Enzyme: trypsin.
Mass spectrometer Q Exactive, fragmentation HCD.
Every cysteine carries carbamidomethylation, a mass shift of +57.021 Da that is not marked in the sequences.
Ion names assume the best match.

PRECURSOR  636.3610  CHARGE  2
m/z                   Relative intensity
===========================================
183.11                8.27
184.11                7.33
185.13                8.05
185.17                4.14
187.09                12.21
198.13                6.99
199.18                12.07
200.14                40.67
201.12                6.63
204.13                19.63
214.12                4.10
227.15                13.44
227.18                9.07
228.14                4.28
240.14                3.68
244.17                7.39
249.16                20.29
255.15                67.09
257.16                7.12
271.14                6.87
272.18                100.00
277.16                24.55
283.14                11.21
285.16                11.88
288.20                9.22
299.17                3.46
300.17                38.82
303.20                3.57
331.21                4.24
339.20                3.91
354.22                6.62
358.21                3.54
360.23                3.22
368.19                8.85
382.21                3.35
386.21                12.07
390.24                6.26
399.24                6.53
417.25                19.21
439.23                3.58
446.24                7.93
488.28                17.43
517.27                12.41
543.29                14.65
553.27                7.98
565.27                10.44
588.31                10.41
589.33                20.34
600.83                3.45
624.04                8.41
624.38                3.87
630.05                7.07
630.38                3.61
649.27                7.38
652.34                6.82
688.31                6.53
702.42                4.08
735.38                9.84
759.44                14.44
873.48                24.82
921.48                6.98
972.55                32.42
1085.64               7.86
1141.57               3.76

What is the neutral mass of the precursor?
1270.707 Da, calculated as (m/z − 1.00728) × 2.

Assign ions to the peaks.
y2 +KG (204.13); y3 +V (303.20); y4 +G (360.23); y5 +G (417.25); y6 +A (488.28); y7 +T (589.33); y8 +L (702.42); y9 +G (759.44); y10 +N (873.48); y11 +V (972.55); y12 +L (1085.64); b2 +WL (300.17); b3 +V (399.24); b5-NH3 (553.27); a2 (272.18); int. GGV (214.12); int. VNG (271.14); int. NGL (285.16); int. NGLT (386.21)

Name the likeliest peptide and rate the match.
WLVNGLTAGGVKG (99%)

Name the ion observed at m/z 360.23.
Identity of m/z 360.23: y4 - the last 4 residues (GVKG), charge 1+.

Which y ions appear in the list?
y2, y3, y4, y5, y6, y7, y8, y9, y10, y11 and y12.

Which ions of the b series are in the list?
b2 and b3.